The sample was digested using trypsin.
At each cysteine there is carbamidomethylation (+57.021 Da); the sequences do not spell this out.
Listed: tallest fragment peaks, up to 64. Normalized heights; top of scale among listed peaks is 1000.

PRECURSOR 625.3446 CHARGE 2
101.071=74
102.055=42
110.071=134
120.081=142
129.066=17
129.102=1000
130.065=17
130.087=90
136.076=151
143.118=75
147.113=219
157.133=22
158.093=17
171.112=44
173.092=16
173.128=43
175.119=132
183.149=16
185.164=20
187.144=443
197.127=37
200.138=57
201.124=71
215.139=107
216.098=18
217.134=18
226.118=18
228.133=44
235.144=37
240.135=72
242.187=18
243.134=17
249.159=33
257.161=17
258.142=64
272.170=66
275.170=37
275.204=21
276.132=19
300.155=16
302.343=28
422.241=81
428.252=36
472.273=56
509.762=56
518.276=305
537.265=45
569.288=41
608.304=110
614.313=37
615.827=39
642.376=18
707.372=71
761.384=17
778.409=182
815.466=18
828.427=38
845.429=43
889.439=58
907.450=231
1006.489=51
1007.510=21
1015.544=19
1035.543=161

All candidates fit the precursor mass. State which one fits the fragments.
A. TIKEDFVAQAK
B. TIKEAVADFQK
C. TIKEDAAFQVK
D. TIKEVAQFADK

It's B: TIKEAVADFQK.

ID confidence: 99%
Assignments: 147.113 y1; 275.170 y2; 422.241 y3; 537.265 y4; 608.304 y5; 707.372 y6; 778.409 y7; 907.450 y8; 1035.543 y9; 518.276 y9(2+); 215.139 b2; 472.273 b4; 642.376 b6; 129.102 y1-H2O; 130.087 y1-NH3; 257.161 y2-H2O; 258.142 y2-NH3; 761.384 y7-NH3; 889.439 y8-H2O; 509.762 y9-NH3(2+); 197.127 b2-H2O; 187.144 a2; 143.118 internal AV-CO; 171.112 internal AV; 242.187 internal IK; 276.132 internal FQ; 300.155 internal EAV; 428.252 internal KEAV; 101.071 imm Q; 102.055 imm E; 120.081 imm F